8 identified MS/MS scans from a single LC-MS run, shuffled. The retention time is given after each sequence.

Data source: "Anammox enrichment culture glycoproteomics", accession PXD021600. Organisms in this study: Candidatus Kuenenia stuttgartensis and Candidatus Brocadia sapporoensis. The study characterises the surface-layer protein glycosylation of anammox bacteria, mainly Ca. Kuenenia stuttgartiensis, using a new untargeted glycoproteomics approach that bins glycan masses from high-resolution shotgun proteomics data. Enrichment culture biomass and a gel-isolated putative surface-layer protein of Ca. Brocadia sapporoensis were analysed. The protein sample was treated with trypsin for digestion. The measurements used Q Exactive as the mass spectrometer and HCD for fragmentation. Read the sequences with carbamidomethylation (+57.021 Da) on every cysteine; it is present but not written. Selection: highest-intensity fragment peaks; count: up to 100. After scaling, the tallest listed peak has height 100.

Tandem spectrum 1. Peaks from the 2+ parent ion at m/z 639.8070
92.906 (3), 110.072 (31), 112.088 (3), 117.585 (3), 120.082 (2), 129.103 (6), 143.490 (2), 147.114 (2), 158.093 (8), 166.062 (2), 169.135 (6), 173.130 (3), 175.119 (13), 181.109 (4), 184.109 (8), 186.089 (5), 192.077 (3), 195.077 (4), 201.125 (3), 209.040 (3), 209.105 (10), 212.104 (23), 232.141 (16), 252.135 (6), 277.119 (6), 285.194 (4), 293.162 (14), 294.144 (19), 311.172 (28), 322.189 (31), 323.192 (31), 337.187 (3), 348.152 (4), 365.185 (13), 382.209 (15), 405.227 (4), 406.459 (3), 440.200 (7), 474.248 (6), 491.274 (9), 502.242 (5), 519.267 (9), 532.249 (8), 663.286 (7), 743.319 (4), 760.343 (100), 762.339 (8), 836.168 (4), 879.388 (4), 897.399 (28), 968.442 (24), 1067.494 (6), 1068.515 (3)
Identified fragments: [(175.119, "y1 +R"), (232.141, "y2 +G"), (532.249, "y6"), (663.286, "y7 +M"), (760.343, "y8 +P"), (897.399, "y9 +H"), (968.442, "y10 +A"), (1067.494, "y11 +V"), (212.104, "b2 +NP"), (311.172, "b3 +V"), (382.209, "b4 +A"), (519.267, "b5 +H"), (158.093, "y1-NH3"), (743.319, "y8-NH3"), (879.388, "y9-H2O"), (440.200, "y9-H2O++"), (195.077, "b2-NH3"), (293.162, "b3-H2O"), (294.144, "b3-NH3"), (365.185, "b4-NH3"), (502.242, "b5-NH3"), (184.109, "a2"), (491.274, "a5"), (181.109, "internal-AH-CO"), (209.105, "internal-AH"), (405.227, "internal-PVAH"), (110.072, "Imm-H"), (112.088, "Imm-R-NH3")]
Best hit: NPVAHPMGGGEGR 99%
Elution time: 13.5 minutes

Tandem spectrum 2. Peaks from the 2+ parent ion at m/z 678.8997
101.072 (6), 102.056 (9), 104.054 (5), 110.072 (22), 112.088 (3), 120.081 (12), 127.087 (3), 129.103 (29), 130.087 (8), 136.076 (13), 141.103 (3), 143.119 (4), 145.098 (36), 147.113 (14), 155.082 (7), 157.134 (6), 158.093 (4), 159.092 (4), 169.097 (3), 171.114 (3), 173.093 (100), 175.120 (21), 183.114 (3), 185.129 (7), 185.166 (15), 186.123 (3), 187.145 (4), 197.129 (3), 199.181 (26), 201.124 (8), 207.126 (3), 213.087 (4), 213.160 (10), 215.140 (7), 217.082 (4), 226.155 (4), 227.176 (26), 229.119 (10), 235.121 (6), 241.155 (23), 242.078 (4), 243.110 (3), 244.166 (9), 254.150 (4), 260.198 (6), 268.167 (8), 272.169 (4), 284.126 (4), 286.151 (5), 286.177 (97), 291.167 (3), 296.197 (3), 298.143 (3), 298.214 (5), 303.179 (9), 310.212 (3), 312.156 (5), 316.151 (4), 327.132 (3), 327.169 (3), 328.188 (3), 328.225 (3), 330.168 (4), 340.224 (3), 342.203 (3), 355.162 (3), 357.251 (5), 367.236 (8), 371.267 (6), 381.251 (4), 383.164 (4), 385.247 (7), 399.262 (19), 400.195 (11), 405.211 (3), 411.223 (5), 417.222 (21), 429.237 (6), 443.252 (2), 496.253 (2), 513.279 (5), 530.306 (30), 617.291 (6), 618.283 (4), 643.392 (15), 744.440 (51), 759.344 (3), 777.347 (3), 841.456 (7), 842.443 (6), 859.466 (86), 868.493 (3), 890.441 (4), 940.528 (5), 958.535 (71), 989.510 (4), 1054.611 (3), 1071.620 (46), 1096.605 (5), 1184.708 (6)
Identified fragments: [(175.120, "y1 +R"), (303.179, "y2 +Q"), (417.222, "y3 +N"), (530.306, "y4 +I"), (643.392, "y5 +I"), (744.440, "y6 +T"), (859.466, "y7 +D"), (958.535, "y8 +V"), (1071.620, "y9 +L"), (1184.708, "y10 +I"), (173.093, "b2 +TA"), (286.177, "b3 +I"), (399.262, "b4 +L"), (1054.611, "b10"), (158.093, "y1-NH3"), (286.151, "y2-NH3"), (400.195, "y3-NH3"), (513.279, "y4-NH3"), (841.456, "y7-H2O"), (842.443, "y7-NH3"), (940.528, "y8-H2O"), (155.082, "b2-H2O"), (268.167, "b3-H2O"), (381.251, "b4-H2O"), (145.098, "a2"), (371.267, "a4"), (157.134, "internal-AI-CO"), (185.129, "internal-AI"), (185.166, "internal-LV-CO"), (187.145, "internal-TI-CO"), (197.129, "internal-TI-H2O"), (199.181, "internal-IL-CO"), (213.160, "internal-LV"), (215.140, "internal-TI"), (217.082, "internal-DT"), (227.176, "internal-IL"), (243.110, "internal-NQ"), (298.143, "internal-VDT-H2O"), (298.214, "internal-AIL"), (310.212, "internal-TII-H2O"), (312.156, "internal-DTI-H2O"), (316.151, "internal-VDT"), (328.188, "internal-LVD"), (328.225, "internal-TII"), (330.168, "internal-DTI"), (429.237, "internal-LVDT"), (443.252, "internal-DTII"), (101.072, "Imm-Q"), (112.088, "Imm-R-NH3")]
Best hit: TAILVDTIINQR 99%
Elution time: 74.1 minutes

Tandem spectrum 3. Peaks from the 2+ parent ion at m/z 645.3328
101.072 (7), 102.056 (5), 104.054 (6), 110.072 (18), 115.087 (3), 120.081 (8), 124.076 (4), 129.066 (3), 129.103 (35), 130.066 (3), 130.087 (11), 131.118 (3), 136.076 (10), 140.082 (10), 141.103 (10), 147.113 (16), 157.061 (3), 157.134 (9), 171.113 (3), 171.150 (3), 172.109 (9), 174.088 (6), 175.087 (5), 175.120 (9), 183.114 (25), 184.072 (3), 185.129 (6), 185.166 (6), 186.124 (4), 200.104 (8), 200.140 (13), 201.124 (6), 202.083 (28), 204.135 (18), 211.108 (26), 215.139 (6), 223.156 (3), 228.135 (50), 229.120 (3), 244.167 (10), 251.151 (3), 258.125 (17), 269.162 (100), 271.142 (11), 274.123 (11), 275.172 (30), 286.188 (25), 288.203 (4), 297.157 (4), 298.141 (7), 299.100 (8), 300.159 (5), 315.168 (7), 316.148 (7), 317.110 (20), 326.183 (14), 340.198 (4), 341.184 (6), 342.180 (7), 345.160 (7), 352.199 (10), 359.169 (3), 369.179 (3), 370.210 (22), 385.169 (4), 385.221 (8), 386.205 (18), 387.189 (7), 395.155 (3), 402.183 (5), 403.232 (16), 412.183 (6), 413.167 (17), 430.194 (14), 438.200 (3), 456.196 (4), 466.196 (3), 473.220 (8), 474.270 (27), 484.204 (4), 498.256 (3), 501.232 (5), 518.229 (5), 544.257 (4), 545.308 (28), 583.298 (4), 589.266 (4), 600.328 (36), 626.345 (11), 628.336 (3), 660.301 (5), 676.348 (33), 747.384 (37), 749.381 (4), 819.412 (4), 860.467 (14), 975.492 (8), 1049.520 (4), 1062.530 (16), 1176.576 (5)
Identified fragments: [(147.113, "y1 +K"), (204.135, "y2 +G"), (275.172, "y3 +A"), (403.232, "y4 +Q"), (474.270, "y5 +A"), (545.308, "y6 +A"), (676.348, "y7 +M"), (747.384, "y8 +A"), (860.467, "y9 +L"), (975.492, "y10 +D"), (1062.530, "y11 +S"), (1176.576, "y12 +N"), (228.135, "b2 +IN"), (315.168, "b3 +S"), (430.194, "b4 +D"), (129.103, "y1-H2O"), (130.087, "y1-NH3"), (186.124, "y2-H2O"), (385.221, "y4-H2O"), (386.205, "y4-NH3"), (211.108, "b2-NH3"), (297.157, "b3-H2O"), (298.141, "b3-NH3"), (412.183, "b4-H2O"), (413.167, "b4-NH3"), (200.140, "a2"), (271.142, "internal-AAQ"), (274.123, "internal-AMA"), (299.100, "internal-NSD-H2O"), (300.159, "internal-DLA"), (317.110, "internal-NSD"), (342.180, "internal-AAQA"), (345.160, "internal-AMAA"), (387.189, "internal-SDLA"), (402.183, "internal-MAAQ"), (101.072, "Imm-Q"), (104.054, "Imm-M")]
Best hit: INSDLAMAAQAGK 99%
Elution time: 43.1 minutes

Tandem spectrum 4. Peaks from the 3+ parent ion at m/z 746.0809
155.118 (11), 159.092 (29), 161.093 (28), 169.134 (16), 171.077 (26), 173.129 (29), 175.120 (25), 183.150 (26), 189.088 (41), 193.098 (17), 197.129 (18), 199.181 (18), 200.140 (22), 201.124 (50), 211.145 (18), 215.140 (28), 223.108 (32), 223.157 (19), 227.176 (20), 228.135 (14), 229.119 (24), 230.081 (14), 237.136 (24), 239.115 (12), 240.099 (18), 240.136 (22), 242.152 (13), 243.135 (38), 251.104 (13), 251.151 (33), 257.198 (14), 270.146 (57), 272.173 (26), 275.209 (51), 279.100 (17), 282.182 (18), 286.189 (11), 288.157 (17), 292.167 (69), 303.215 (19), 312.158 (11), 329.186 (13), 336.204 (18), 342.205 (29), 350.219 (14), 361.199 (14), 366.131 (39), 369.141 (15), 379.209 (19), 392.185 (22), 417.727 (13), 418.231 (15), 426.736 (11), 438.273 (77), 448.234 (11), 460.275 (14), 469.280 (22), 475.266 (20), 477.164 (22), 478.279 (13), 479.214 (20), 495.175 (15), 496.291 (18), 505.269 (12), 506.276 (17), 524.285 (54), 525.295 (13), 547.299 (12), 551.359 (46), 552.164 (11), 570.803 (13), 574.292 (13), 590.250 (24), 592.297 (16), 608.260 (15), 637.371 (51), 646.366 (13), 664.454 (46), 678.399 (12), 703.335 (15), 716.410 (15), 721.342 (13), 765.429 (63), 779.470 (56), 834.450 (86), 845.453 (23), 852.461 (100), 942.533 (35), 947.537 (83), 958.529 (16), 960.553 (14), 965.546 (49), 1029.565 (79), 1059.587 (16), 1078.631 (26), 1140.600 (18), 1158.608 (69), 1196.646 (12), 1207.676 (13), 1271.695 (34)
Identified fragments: [(275.209, "y2 +KK"), (438.273, "y3 +Y"), (551.359, "y4 +L"), (779.470, "y6 +DL"), (942.533, "y7 +Y"), (1029.565, "y8 +S"), (1158.608, "y9 +E"), (1271.695, "y10 +L"), (189.088, "b2 +ST"), (288.157, "b3 +V"), (524.285, "b5 +VH"), (637.371, "b6 +L"), (765.429, "b7 +Q"), (852.461, "b8 +S"), (426.736, "b8++"), (965.546, "b9 +L"), (1078.631, "b10 +L"), (1207.676, "b11 +E"), (257.198, "y2-H2O"), (1140.600, "y9-H2O"), (570.803, "y9-H2O++"), (171.077, "b2-H2O"), (270.146, "b3-H2O"), (506.276, "b5-H2O"), (834.450, "b8-H2O"), (417.727, "b8-H2O++"), (947.537, "b9-H2O"), (161.093, "a2"), (496.291, "a5"), (173.129, "internal-TV-CO"), (199.181, "internal-LL-CO"), (201.124, "internal-TV"), (215.140, "internal-LE-CO"), (223.108, "internal-SY-CO"), (223.157, "internal-HL-CO"), (227.176, "internal-LL"), (229.119, "internal-DL"), (237.136, "internal-VH"), (242.152, "internal-LQ"), (243.135, "internal-LE"), (251.104, "internal-SY"), (251.151, "internal-HL"), (279.100, "internal-YD"), (292.167, "internal-YK"), (329.186, "internal-LQS"), (336.204, "internal-VVH"), (342.205, "internal-DLL"), (350.219, "internal-VHL"), (366.131, "internal-SYD"), (379.209, "internal-HLQ"), (392.185, "internal-YDL"), (478.279, "internal-VHLQ"), (479.214, "internal-SYDL"), (495.175, "internal-ESYD"), (505.269, "internal-YDLL")]
Best hit: STVVHLQSLLESYDLLYKK 99%
Elution time: 94.7 minutes

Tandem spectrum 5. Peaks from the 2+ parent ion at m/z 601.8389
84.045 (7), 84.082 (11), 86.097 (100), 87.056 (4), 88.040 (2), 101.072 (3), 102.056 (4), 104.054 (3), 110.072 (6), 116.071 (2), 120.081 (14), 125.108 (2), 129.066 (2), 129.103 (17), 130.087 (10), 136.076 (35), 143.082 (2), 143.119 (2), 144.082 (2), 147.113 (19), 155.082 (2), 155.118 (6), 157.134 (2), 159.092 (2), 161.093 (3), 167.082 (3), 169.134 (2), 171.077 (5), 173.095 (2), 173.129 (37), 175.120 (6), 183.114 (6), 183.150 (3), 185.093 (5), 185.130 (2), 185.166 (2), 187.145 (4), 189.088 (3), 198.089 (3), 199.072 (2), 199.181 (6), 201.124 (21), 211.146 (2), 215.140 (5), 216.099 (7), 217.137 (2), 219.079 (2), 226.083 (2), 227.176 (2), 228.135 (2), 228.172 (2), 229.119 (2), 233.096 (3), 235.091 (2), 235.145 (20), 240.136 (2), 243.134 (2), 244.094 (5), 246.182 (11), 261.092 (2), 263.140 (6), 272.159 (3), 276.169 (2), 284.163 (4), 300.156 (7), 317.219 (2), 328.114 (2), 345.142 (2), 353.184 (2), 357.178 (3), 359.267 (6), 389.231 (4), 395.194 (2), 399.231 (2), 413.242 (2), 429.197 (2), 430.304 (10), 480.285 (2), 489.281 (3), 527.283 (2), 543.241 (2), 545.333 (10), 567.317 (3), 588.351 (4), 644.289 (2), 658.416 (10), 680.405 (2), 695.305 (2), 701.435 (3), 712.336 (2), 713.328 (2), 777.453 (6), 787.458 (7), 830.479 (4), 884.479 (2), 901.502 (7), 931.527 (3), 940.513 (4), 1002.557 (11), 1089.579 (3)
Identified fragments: [(147.113, "y1 +K"), (246.182, "y2 +V"), (359.267, "y3 +L"), (430.304, "y4 +A"), (545.333, "y5 +D"), (658.416, "y6 +L"), (787.458, "y7 +E"), (901.502, "y8 +N"), (1002.557, "y9 +T"), (1089.579, "y10 +S"), (201.124, "b2 +LS"), (129.103, "y1-H2O"), (130.087, "y1-NH3"), (228.172, "y2-H2O"), (884.479, "y8-NH3"), (183.114, "b2-H2O"), (284.163, "b3-H2O"), (173.129, "a2"), (157.134, "internal-AL-CO"), (161.093, "internal-ST-CO"), (171.077, "internal-ST-H2O"), (185.130, "internal-AL"), (189.088, "internal-ST"), (198.089, "internal-TN-H2O"), (215.140, "internal-EL-CO"), (216.099, "internal-TN"), (226.083, "internal-NE-H2O"), (229.119, "internal-LD"), (243.134, "internal-EL"), (244.094, "internal-NE"), (300.156, "internal-LDA"), (345.142, "internal-TNE"), (357.178, "internal-NEL"), (413.242, "internal-LDAL"), (429.197, "internal-ELDA"), (84.045, "Imm-E-H2O"), (84.082, "Imm-K-NH3"), (86.097, "Imm-L/I"), (87.056, "Imm-N"), (88.040, "Imm-D"), (102.056, "Imm-E")]
Best hit: LSTNELDALVK 99%
Elution time: 67.6 minutes

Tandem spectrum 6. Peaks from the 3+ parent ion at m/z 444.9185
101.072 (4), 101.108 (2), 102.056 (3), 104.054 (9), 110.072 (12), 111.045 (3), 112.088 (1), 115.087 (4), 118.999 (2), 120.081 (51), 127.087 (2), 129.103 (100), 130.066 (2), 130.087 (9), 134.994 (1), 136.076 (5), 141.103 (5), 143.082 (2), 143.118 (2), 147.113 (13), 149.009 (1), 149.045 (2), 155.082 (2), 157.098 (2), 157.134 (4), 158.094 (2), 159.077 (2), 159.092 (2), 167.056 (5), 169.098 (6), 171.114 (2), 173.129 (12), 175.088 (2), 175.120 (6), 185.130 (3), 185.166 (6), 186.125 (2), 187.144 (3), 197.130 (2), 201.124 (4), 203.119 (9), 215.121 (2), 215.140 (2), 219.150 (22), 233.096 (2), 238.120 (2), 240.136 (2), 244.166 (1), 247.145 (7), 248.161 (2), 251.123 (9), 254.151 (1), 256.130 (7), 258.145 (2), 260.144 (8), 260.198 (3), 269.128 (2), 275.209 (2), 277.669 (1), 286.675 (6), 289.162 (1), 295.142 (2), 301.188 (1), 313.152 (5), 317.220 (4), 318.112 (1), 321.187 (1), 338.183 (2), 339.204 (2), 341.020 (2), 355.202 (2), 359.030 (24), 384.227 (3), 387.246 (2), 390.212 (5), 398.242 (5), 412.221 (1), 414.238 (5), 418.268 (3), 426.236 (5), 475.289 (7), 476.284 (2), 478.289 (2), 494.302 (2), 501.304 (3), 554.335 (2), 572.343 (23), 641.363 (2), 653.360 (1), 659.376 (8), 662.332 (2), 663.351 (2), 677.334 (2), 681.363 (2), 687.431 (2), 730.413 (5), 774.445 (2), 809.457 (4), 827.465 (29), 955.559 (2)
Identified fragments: [(147.113, "y1 +K"), (260.198, "y2 +I"), (317.220, "y3 +G"), (418.268, "y4 +T"), (475.289, "y5 +G"), (572.343, "y6 +P"), (286.675, "y6++"), (659.376, "y7 +S"), (730.413, "y8 +A"), (827.465, "y9 +P"), (414.238, "y9++"), (955.559, "y10 +K"), (478.289, "y10++"), (247.145, "b2 +VF"), (129.103, "y1-H2O"), (130.087, "y1-NH3"), (201.124, "y4-NH3++"), (554.335, "y6-H2O"), (277.669, "y6-H2O++"), (641.363, "y7-H2O"), (321.187, "y7-H2O++"), (809.457, "y9-H2O"), (219.150, "a2"), (238.120, "internal-PAS-H2O"), (256.130, "internal-PAS"), (313.152, "internal-ASPG"), (384.227, "internal-KPAS"), (426.236, "internal-PGTGI"), (101.108, "Imm-K"), (104.054, "Imm-M"), (120.081, "Imm-F")]
Best hit: VFMKPASPGTGIK 99%
Elution time: 34.0 minutes

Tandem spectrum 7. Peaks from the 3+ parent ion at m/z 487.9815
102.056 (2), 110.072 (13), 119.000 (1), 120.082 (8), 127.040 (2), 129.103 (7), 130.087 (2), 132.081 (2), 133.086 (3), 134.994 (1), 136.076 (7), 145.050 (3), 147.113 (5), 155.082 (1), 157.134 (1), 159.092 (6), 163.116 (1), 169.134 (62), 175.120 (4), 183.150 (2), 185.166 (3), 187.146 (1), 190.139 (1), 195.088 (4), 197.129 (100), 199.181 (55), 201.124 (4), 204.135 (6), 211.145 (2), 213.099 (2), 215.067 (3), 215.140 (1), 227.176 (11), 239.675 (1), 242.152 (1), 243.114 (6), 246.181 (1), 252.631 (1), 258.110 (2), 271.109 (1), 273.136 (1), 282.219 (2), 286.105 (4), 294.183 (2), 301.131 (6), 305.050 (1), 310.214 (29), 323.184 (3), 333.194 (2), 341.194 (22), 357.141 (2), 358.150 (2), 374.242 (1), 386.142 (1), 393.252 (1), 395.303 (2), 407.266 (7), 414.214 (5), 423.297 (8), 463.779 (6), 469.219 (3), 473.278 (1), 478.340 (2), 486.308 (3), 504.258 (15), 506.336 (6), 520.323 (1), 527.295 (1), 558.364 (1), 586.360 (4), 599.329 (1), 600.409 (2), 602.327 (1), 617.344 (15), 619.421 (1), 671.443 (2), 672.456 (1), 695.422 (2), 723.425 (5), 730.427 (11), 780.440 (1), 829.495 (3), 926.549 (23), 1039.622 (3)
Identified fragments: [(147.113, "y1 +K"), (204.135, "y2 +G"), (341.194, "y3 +H"), (504.258, "y4 +Y"), (252.631, "y4++"), (617.344, "y5 +L"), (730.427, "y6 +I"), (829.495, "y7 +V"), (926.549, "y8 +P"), (463.779, "y8++"), (520.323, "y9++ +I"), (227.176, "b2 +LI"), (423.297, "b4 +PV"), (129.103, "y1-H2O"), (130.087, "y1-NH3"), (323.184, "y3-H2O"), (199.181, "a2"), (395.303, "a4"), (310.214, "internal-IPV"), (358.150, "internal-YHG"), (407.266, "internal-PVIP"), (414.214, "internal-LYH"), (506.336, "internal-PVIPV"), (586.360, "internal-PVILY"), (619.421, "internal-PVIPVI"), (723.425, "internal-PVILYH"), (110.072, "Imm-H"), (136.076, "Imm-Y")]
Best hit: LIPVIPVILYHGK 99%
Elution time: 84.0 minutes

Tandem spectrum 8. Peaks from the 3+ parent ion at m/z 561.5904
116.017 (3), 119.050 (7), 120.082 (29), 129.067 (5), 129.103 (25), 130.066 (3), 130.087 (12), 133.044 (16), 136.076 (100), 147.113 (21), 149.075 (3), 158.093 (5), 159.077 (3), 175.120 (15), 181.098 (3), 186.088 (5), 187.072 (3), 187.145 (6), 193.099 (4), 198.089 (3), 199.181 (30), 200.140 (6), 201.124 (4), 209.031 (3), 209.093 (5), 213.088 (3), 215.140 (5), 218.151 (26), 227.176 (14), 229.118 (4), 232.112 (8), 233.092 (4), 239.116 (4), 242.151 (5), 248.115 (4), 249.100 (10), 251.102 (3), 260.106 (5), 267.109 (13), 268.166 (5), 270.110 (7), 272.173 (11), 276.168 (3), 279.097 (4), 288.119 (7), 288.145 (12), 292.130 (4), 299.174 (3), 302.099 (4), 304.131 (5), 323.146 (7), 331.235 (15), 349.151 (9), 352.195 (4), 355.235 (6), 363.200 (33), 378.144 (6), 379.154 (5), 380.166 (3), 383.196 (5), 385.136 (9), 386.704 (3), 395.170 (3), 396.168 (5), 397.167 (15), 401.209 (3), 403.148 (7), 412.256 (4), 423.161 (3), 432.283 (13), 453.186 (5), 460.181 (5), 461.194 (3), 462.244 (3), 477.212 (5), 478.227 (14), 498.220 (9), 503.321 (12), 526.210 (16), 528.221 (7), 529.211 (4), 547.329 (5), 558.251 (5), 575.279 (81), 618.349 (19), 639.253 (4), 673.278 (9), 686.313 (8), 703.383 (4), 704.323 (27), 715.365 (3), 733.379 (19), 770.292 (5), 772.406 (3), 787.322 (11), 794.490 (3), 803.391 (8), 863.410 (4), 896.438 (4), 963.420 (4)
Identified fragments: [(147.113, "y1 +K"), (218.151, "y2 +A"), (331.235, "y3 +L"), (432.283, "y4 +T"), (503.321, "y5 +A"), (618.349, "y6 +D"), (733.379, "y7 +D"), (896.438, "y8 +Y"), (260.106, "b2 +MQ"), (397.167, "b3 +H"), (526.210, "b4 +E"), (673.278, "b5 +F"), (787.322, "b6 +N"), (129.103, "y1-H2O"), (130.087, "y1-NH3"), (200.140, "y2-H2O"), (201.124, "y2-NH3"), (715.365, "y7-H2O"), (379.154, "b3-H2O"), (770.292, "b6-NH3"), (232.112, "a2"), (270.110, "internal-DAT-H2O"), (288.119, "internal-DAT"), (302.099, "internal-DDA"), (395.170, "internal-QHE"), (403.148, "internal-DDAT"), (528.221, "internal-HEFN"), (120.082, "Imm-F"), (136.076, "Imm-Y")]
Best hit: MQHEFNYDDATLAK 99%
Elution time: 47.8 minutes